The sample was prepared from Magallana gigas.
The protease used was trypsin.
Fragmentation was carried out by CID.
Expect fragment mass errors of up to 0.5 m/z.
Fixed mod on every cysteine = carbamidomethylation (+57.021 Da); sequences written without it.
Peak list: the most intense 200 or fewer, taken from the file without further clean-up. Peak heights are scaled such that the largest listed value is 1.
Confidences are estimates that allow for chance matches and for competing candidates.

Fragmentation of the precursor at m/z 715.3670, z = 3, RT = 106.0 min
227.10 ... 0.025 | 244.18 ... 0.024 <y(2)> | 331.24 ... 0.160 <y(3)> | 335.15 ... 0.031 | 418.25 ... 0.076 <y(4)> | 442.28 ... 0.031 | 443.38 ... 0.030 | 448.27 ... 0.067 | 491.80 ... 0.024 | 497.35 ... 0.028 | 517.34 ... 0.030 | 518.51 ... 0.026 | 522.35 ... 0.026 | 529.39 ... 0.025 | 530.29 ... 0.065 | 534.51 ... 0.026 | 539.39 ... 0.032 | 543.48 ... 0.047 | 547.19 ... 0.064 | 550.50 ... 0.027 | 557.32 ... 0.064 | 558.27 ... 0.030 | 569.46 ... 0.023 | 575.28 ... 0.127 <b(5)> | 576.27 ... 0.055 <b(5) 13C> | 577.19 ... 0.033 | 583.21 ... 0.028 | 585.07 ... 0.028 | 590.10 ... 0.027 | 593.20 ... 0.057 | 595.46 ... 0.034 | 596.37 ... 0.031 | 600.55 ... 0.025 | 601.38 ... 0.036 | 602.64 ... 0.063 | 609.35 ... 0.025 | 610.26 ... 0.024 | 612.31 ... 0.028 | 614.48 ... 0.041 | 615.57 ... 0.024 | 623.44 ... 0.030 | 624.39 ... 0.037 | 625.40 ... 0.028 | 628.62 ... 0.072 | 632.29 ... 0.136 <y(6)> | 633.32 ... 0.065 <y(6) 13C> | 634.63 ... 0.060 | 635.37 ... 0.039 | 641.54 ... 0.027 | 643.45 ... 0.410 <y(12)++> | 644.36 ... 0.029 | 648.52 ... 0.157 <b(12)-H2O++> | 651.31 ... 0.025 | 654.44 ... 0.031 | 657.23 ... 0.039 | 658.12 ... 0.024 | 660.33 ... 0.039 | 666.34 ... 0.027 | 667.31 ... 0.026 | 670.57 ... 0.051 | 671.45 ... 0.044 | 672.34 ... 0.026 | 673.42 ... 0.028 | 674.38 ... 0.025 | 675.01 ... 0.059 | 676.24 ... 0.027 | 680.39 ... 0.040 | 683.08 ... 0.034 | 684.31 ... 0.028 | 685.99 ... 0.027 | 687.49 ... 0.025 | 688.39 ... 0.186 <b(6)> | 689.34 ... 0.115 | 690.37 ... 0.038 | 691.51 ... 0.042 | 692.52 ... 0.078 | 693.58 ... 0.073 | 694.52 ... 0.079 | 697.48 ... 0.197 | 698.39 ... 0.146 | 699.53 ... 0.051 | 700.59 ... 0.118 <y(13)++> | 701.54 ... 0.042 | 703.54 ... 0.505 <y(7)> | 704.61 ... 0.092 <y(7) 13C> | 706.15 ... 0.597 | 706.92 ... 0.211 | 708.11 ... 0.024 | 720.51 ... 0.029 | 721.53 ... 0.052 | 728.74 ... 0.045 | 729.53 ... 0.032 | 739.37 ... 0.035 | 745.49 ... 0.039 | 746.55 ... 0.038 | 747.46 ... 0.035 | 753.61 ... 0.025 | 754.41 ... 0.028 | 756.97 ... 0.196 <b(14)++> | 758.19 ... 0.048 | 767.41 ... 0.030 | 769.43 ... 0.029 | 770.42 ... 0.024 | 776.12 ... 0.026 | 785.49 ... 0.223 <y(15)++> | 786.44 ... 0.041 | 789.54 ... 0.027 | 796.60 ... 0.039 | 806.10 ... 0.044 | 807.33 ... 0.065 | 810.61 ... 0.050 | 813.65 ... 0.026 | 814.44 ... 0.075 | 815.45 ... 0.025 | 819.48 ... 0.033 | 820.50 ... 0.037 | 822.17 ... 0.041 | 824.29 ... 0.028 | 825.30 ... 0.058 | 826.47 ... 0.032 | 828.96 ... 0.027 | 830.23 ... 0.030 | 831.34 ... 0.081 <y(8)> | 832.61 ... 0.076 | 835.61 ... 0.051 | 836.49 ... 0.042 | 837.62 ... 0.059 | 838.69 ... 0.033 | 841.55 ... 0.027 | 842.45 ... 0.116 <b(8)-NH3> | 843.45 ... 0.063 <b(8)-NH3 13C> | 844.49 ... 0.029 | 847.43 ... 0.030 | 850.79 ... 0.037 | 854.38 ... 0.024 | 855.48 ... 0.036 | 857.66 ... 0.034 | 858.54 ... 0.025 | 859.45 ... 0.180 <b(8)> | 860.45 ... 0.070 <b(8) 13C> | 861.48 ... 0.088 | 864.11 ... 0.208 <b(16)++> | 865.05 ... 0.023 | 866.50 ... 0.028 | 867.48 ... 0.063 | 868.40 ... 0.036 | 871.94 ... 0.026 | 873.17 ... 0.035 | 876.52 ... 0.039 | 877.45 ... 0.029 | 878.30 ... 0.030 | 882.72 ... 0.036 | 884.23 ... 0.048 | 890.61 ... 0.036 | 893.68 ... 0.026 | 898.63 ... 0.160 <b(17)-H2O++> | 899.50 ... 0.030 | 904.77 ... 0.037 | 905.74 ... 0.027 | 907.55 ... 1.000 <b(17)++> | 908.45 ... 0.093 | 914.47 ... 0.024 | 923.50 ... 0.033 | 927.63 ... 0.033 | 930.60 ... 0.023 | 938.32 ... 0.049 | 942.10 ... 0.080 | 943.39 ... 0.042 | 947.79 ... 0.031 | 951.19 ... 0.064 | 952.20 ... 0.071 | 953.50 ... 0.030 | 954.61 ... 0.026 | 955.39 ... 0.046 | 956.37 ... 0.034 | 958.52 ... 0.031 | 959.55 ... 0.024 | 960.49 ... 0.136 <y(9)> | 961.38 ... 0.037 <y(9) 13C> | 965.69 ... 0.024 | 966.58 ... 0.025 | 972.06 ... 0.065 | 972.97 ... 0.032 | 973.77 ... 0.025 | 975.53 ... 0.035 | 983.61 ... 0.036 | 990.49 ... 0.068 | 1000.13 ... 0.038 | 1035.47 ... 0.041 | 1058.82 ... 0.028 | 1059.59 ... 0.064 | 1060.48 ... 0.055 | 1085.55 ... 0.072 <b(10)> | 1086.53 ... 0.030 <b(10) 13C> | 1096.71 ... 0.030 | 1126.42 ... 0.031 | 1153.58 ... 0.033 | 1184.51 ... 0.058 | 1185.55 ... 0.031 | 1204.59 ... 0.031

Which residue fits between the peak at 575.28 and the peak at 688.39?
Peak-to-peak difference 113.11; matches leucine or isoleucine (L/I), residue mass 113.08.

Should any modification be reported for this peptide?
None.

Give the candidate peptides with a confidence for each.
ISFQVLGNPEVEQADVSSPK
Posterior probability: 99%

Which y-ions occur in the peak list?
y2, y3, y4, y6, y7, y8, y9, y12, y13 and y15.

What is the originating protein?
Nardilysin (A0A8W8J0G1), residues 940 to 959.

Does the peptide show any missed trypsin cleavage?
None were missed.

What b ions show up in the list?
b5, b6, b8, b10, b14, b16 and b17.